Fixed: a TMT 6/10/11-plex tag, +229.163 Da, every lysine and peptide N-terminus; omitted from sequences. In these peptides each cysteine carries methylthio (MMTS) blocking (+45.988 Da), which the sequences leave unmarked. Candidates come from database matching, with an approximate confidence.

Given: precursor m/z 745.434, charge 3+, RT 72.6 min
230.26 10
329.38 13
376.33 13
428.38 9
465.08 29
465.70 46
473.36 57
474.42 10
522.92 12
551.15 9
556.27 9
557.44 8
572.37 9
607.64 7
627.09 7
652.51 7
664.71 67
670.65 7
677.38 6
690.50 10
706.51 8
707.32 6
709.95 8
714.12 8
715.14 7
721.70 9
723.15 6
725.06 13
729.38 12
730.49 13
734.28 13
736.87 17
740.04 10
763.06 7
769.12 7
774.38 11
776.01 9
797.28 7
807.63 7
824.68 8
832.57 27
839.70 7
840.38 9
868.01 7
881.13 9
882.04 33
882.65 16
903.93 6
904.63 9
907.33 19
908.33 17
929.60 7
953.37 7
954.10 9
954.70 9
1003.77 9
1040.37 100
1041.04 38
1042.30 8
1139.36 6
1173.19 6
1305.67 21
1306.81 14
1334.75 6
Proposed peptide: VVQCSDLGLDKVPK
How sure: secure, 99%
Theoretical neutral mass: 2233.2783 Da
Explained intensity: 36%
Bonds covered: 9 of 13
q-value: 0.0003
Species: Homo sapiens
Order not shown by the fragments: C4-D6, L7-L9
Marked peaks:
329.38	b1
376.33	y1
428.38	b2
465.70	y4^2
473.36	y2
474.42	y2 iso1
522.92	y5^2
556.27	b3
572.37	y3
664.71	y8^2
677.38	a4
774.38	b5-H2O
840.38	y11^2
903.93	y12^2
907.33	b6
929.60	y4
1305.67	b10
1306.81	b10 iso1

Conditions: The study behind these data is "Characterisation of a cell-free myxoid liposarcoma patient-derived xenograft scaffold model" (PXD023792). Organism(s): Homo sapiens. The study builds a cell-free 3D model of myxoid liposarcoma by decellularising patient-derived xenograft tumours grown in nude mice. Mass spectrometry characterised the protein composition of the scaffolds (four replicates), which were then repopulated with sarcoma cells with or without FUS::DDIT3 expression and studied by RNA sequencing. Enzyme used for proteolysis: trypsin. Note that the data were acquired on Orbitrap Fusion with CID fragmentation. Fragment tolerance: 0.5 m/z.